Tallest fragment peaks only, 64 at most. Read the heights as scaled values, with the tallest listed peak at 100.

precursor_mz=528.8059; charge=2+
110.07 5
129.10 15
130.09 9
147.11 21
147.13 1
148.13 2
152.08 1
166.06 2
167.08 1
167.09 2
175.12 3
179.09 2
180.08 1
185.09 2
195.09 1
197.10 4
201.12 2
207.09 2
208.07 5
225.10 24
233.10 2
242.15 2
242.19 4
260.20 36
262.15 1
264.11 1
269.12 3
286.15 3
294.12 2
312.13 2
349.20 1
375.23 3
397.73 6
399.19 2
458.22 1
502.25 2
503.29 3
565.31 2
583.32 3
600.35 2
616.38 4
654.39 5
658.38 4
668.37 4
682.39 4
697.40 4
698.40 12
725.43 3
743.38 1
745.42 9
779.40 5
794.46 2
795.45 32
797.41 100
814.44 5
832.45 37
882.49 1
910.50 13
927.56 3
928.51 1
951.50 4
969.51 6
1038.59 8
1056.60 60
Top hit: ERLPSVDLK
Match probability: 99%
Modified residues: none
Calculated monoisotopic mass: 1055.5975 Da
Share of listed intensity explained: 58%
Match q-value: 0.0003
Residues whose order the peaks leave open: P4-S5
Explained peaks:
147.11: y(1)
260.20: y(2)
375.23: y(3)
658.38: y(6)
927.56: y(8)
286.15: b(2)
583.32: b(5)
682.39: b(6)
797.41: b(7)
910.50: b(8)
129.10: y(1)-H2O
130.09: y(1)-NH3
242.19: y(2)-H2O
269.12: b(2)-NH3
565.31: b(5)-H2O
779.40: b(7)-H2O
654.39: a(6)
1056.60: precursor
167.08: internal-PS-H2O
185.09: internal-PS
399.19: internal-PSVD

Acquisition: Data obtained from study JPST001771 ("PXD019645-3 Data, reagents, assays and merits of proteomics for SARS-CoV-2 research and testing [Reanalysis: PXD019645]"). The sample: material: cells. Digestion of the proteins employed trypsin. Instrument of acquisition: Orbitrap Fusion Lumos.